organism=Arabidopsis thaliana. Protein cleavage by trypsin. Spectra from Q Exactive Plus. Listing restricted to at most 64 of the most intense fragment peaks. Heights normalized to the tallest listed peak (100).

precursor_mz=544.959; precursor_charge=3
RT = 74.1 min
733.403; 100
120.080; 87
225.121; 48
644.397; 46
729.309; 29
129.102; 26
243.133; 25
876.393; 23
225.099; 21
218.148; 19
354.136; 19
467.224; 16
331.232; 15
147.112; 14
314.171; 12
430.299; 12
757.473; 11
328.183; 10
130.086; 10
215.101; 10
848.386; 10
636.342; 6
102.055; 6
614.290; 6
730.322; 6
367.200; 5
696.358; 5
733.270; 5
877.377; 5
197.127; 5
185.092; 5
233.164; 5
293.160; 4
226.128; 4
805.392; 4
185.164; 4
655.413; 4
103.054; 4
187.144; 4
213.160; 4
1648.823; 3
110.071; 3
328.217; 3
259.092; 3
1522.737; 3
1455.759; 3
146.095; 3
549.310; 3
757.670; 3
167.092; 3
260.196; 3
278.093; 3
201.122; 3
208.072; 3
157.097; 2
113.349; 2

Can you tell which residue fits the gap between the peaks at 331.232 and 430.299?
Between the peaks lies a gap of 99.067, matching valine (V), for which the residue mass is 99.068.

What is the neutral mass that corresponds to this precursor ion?
(m/z − 1.00728) × 3 = 1631.855 Da.

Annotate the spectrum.
147.112 -> y1 +K; 218.148 -> y2 +A; 331.232 -> y3 +L; 430.299 -> y4 +V; 644.397 -> y6 +VD; 757.473 -> y7 +I; 225.099 -> b2 +SH; 354.136 -> b3 +E; 467.224 -> b4 +L; 614.290 -> b5 +F; 729.309 -> b6 +D; 876.393 -> b7 +F; 129.102 -> y1-H2O; 130.086 -> y1-NH3; 201.122 -> y2-NH3; 696.358 -> y12-NH3 2+; 848.386 -> a7; 185.164 -> internal IV-CO; 213.160 -> internal IV; 215.101 -> internal VD; 225.121 -> internal EL-H2O; 243.133 -> internal EL; 314.171 -> internal VDV; 328.183 -> internal IVD; 102.055 -> imm E; 110.071 -> imm H; 120.080 -> imm F

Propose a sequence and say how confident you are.
SHELFDFIVDVLAK (0.99)

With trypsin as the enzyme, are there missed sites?
No missed cleavages.

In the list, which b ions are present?
b2, b3, b4, b5, b6 and b7.